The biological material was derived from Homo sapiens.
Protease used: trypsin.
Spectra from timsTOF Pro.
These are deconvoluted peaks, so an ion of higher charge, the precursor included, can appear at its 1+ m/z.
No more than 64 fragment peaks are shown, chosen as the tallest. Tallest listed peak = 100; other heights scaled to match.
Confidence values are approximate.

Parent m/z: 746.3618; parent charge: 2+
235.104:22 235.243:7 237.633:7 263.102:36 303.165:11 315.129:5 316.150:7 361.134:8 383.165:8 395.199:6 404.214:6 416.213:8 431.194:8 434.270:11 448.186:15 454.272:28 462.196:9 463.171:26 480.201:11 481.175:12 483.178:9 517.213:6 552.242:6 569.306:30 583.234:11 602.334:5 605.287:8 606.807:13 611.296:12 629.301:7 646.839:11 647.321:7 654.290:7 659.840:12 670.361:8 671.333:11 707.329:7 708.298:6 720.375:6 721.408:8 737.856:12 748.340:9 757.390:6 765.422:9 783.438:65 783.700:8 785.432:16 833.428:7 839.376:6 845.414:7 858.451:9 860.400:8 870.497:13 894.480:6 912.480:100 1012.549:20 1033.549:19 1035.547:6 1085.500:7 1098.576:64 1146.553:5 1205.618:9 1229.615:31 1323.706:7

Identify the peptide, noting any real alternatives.
DFMSVELTDGHIK, probability 0.99

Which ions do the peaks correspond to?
{"y(4)": 454.27, "y(5)": 569.31, "y(6)": 670.36, "y(7)": 783.44, "y(8)": 912.48, "y(10)": 1098.58, "y(11)": 1229.62, "b(2)": 263.10, "b(4)": 481.18, "y(7)-H2O": 765.42, "y(8)-H2O": 894.48, "y(11)-NH3(2+)": 606.81, "b(4)-H2O": 463.17, "a(2)": 235.10, "precursor-NH3(2+)": 737.86, "SVE internal": 316.15}

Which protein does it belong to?
Laminin subunit alpha-2 (LAMA2, P24043), residues 2387 to 2399.

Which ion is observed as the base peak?
The peak at m/z 912.480 is y(8): the last 8 residues (ELTDGHIK), charge 1+.

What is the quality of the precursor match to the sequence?
The calculated m/z is 746.3610, so the error is +1.0 ppm.

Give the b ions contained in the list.
b2 and b4.